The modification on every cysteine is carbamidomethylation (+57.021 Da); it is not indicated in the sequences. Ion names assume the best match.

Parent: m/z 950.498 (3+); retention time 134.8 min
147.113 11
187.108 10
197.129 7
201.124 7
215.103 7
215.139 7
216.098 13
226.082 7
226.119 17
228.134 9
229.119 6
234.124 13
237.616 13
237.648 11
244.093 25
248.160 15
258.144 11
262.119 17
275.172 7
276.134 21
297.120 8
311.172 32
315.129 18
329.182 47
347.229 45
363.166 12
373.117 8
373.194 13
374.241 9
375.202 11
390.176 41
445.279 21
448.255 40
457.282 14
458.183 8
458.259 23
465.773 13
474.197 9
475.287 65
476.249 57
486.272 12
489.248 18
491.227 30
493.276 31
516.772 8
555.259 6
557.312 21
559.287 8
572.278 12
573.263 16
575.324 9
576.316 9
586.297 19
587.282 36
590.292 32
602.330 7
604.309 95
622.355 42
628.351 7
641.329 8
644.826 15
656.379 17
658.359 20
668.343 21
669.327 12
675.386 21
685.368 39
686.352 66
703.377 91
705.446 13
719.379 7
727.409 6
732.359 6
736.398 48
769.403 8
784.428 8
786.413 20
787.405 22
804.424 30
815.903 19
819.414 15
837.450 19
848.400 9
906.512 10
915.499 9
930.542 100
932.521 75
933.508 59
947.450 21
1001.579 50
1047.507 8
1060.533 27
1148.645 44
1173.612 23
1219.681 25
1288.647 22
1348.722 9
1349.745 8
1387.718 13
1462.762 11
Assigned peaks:
147.113 → y1 +K
275.172 → y2 +Q
374.241 → y3 +V
445.279 → y4 +A
930.542 → y8
465.773 → y8 2+
1001.579 → y9 +A
1148.645 → y10 +F
1219.681 → y11 +A
1348.722 → y12 +E
1462.762 → y13 +N
329.182 → b4
947.450 → b9
1060.533 → b10 +L
1173.612 → b11 +I
1288.647 → b12 +D
644.826 → b12 2+
1387.718 → b13 +V
815.903 → b15 2+ +NE
258.144 → y2-NH3
311.172 → b4-H2O
297.120 → internal-NEA-H2O
315.129 → internal-NEA
486.272 → internal-PQFL
557.312 → internal-PQFLA
656.379 → internal-PQFLAV
Rank 1: AGLSLKDM(+15.99)DLIDVNEAFAPQFLAVQK
Confidence: confident
Formula: C128H205N31O40S
Monoisotopic mass: 2848.4681 Da
Cleavages seen: 15 of 25
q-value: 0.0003
Species: Rattus norvegicus
Observed mass: 2848.472 Da

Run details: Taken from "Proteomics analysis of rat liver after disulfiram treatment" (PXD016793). Organism: Rattus norvegicus. Sample details: strain: Sprague-Dawley; material: liver; treatment: disulfiram; dose: 100 mg/kg body weight; medium: standard diet; time: 12 weeks. Peptides were produced with trypsin as the protease. The instrument was Q Exactive, and the fragmentation method was HCD.